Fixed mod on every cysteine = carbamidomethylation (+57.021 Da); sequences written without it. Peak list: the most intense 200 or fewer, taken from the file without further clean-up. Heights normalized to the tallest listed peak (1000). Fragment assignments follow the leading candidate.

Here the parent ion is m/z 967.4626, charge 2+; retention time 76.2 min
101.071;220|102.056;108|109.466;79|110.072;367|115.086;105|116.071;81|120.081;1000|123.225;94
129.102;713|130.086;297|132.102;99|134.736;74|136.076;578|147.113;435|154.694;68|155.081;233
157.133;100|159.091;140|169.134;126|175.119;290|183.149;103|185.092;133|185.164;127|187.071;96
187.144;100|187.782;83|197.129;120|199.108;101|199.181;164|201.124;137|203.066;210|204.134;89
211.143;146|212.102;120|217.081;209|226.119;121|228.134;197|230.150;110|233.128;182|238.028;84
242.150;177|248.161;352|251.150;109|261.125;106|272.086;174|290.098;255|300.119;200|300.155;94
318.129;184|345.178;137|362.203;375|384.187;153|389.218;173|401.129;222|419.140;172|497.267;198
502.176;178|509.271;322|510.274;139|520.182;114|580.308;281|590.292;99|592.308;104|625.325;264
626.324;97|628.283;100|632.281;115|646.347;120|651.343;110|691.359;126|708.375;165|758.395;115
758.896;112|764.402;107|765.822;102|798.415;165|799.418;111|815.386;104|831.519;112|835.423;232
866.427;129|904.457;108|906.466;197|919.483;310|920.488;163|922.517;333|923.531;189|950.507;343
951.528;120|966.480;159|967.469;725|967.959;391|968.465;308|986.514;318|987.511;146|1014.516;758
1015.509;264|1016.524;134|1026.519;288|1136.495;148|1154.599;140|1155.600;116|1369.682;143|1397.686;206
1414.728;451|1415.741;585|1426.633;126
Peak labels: y1 at 147.11, y2 at 248.16, y3 at 362.20, y4 at 509.27, y5 at 580.31, y6 at 651.34, y7 at 798.42, y9 at 1026.52, y10 at 1154.60, y12 at 1414.73, y13++ at 758.40, y15++ at 866.43, b2 at 203.07, b3 at 290.10, b4 at 419.14, b5 at 520.18, b10 at 1136.50, y1-H2O at 129.10, y1-NH3 at 130.09, y2-H2O at 230.15, y3-NH3 at 345.18, y12-NH3 at 1397.69, b3-H2O at 272.09, b4-H2O at 401.13, b5-H2O at 502.18, internal SET-H2O at 300.12, internal SET at 318.13, internal PYK at 389.22, internal PYKDIF at 764.40, imm. E at 102.06, imm. F at 120.08, imm. Y at 136.08, y4 isotope at 510.27, y13++ isotope at 758.90, y7 isotope at 799.42, y10 isotope at 1155.60, y12 isotope at 1415.74
Best candidate: SDSETPYKDIFAAFNTK
How sure: 99%
Alternatives: n/a
Modifications: none
Precursor error: +0.1 ppm
Explained intensity: 44%
Bond coverage: 13 of 16
Taxon: Homo sapiens
Order not fixed by the main ion series: S1-D2, P6-Y7, D9-I10

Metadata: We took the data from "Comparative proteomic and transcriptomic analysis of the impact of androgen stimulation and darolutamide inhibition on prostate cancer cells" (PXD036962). The sample was prepared from Homo sapiens. Conditions of this sample: strain: VCaP; material: prostate cancer cell line. Digested with trypsin. Spectra were recorded on Q Exactive Plus using HCD fragmentation.